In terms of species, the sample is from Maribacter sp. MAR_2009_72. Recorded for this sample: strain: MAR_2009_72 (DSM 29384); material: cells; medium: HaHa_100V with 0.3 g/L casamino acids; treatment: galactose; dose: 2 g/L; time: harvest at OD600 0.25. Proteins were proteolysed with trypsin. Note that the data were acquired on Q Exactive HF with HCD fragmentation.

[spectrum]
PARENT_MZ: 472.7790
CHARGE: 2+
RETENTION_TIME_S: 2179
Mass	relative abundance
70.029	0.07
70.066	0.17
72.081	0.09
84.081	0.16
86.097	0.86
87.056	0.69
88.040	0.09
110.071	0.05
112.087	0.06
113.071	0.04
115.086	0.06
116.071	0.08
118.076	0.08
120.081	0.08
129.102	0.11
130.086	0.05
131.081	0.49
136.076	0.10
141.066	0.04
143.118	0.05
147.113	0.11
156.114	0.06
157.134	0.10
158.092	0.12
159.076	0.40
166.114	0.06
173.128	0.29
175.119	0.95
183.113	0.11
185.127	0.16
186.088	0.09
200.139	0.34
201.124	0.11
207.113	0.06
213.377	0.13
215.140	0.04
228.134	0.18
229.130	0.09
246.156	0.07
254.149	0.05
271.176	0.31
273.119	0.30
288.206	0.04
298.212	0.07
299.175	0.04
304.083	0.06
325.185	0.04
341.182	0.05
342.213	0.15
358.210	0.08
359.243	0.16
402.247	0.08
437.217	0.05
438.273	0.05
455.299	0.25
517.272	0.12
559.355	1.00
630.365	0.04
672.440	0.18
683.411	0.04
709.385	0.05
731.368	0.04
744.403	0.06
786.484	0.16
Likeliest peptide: SANISLIAR, probability 0.99
Modified residues: none; Molecular formula: C40H73N13O13; Theoretical neutral mass: 943.5451 Da; Explained intensity: 75%; Cleavages seen: 6 of 8; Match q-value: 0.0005; Stretches of unproven order: S1-A2, S5-L6
Fragment assignments:
- 559.355: y5
- 175.119: y1
- 86.097: imm(L/I)
- 87.056: imm(N)
- 131.081: a2
- 159.076: b2
- 200.139: internal NI-CO
- 271.176: y5-H2O(2+)
- 273.119: b3
- 173.128: internal IS-CO
- 455.299: y4-NH3
- 672.440: y6
- 228.134: internal NI
- 786.484: y7
- 185.127: internal IA
- 359.243: y3
- 342.213: y3-NH3
- 158.092: y1-NH3
- 201.124: internal IS
- 183.113: internal IS-H2O
- 157.134: internal IA-CO
- 186.088: internal AN
- 229.130: y2-NH3
- 246.156: y2
- 298.212: internal LIA
- 112.087: imm(R-NH3)
- 141.066: b2-H2O